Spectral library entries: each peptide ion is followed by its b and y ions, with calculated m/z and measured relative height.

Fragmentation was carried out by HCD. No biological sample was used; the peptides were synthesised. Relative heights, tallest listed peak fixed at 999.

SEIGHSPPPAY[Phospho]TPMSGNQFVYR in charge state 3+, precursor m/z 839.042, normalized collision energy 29
175.119	80	y_1
217.082	120	b_2
338.182	230	y_2
403.196	120	b_8++
437.251	90	y_3
451.722	80	b_9++
487.241	200	b_10++
524.246	90	b_5
584.319	140	y_4
599.787	919	y_10++
608.755	500	b_11++
611.278	270	b_6
659.279	210	b_12++
707.806	70	b_13++
708.331	170	b_7
712.378	80	y_5
805.384	130	b_8
826.421	100	y_6
855.871	50	y_14++
883.442	420	y_7
902.437	30	b_9
904.397	70	y_15++
952.924	60	y_16++
966.403	40	b_18++
970.474	979	y_8
973.474	230	b_10
1101.515	230	y_9
1198.567	999	y_10
1216.503	130	b_11
1317.551	230	b_12

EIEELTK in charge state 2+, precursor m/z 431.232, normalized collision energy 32
147.113	579	y_1
243.134	100	b_2
248.160	949	y_2
361.245	430	y_3
366.711	20	y_6++
372.177	80	b_3
490.287	410	y_4
619.330	999	y_5
732.414	60	y_6

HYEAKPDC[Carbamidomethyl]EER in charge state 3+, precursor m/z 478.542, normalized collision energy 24
175.119	114	y_1
301.130	314	b_2
304.162	200	y_2
363.682	114	b_6++
403.161	685	y_6++
421.196	228	b_7++
430.172	114	b_3
433.204	57	y_3
467.208	57	y_7++
501.209	171	b_4
502.727	228	y_8++
565.732	86	b_9++
567.248	342	y_9++
593.235	285	y_4
629.304	171	b_5
630.253	57	b_10++
648.780	999	y_10++
708.262	171	y_5
805.315	599	y_6

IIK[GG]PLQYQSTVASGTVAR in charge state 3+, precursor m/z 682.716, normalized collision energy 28
175.119	50	y_1
227.175	170	b_2
246.156	30	y_2
345.224	10	y_3
404.258	40	b_6++
446.272	40	y_4
469.313	310	b_3
485.790	30	b_7++
503.294	210	y_5
549.819	60	b_8++
590.326	440	y_6
593.335	30	b_9++
661.363	999	y_7
679.450	30	b_5
760.431	390	y_8
789.418	190	y_15++
807.509	180	b_6
861.479	250	y_9
910.487	340	y_16++
948.511	500	y_10
970.572	90	b_7
1076.569	120	y_11
1098.631	40	b_8
1239.633	100	y_12

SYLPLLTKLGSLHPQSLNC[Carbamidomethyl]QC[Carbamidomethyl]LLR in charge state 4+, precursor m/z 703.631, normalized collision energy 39
175.119	549	y_1
251.103	999	b_2
288.203	180	y_2
364.187	70	b_3
401.287	200	y_3
425.207	30	y_6++
561.318	410	y_4
574.324	20	b_5
687.408	20	b_6
689.376	170	y_5
694.842	210	y_11++
763.372	90	y_12++
849.407	170	y_6
863.430	20	y_14++
891.941	90	y_15++
948.483	120	y_16++
963.450	190	y_7
1012.530	90	y_17++
1063.054	100	y_18++
1076.534	100	y_8
1119.596	60	y_19++
1163.566	290	y_9
1291.625	70	y_10
1388.677	699	y_11
1525.736	80	y_12
1782.874	20	y_15

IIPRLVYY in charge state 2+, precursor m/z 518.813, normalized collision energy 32
182.081	130	y_1
227.175	70	b_2
345.145	50	y_2
405.729	10	y_6++
692.482	50	b_6
810.451	999	y_6
855.545	40	b_7
923.535	20	y_7

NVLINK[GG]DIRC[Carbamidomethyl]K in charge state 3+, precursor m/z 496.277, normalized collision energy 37
147.113	140	y_1
214.119	430	b_2
288.668	180	y_4++
307.143	170	y_2
327.203	90	b_3
463.245	420	y_3
467.250	340	y_6++
524.272	749	y_7++
576.329	819	y_4
580.814	519	y_8++
637.356	480	y_9++
686.890	30	y_10++
691.356	739	y_5
933.493	420	y_6
1047.536	999	y_7
1160.620	90	y_8

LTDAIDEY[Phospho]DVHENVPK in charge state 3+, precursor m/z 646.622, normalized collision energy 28
147.113	110	y_1
215.139	529	b_2
244.166	999	y_2
330.166	250	b_3
343.234	80	y_3
362.193	30	y_6++
401.203	300	b_4
411.727	80	y_7++
457.277	100	y_4
586.320	160	y_5
590.755	80	y_9++
655.277	230	y_10++
712.790	989	y_11++
723.378	240	y_6
769.332	509	y_12++
804.851	260	y_13++
822.447	90	y_7
862.364	659	y_14++
912.888	310	y_15++
937.474	90	y_8
1180.503	130	y_9
1309.546	70	y_10
1424.573	240	y_11
1481.583	150	b_12

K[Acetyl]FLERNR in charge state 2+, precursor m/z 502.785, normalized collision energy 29
175.119	909	y_1
289.162	150	y_2
318.181	999	b_2
344.198	130	y_5++
417.733	190	y_6++
431.265	160	b_3
445.263	220	y_3
687.390	140	y_5
716.409	140	b_5
830.452	400	b_6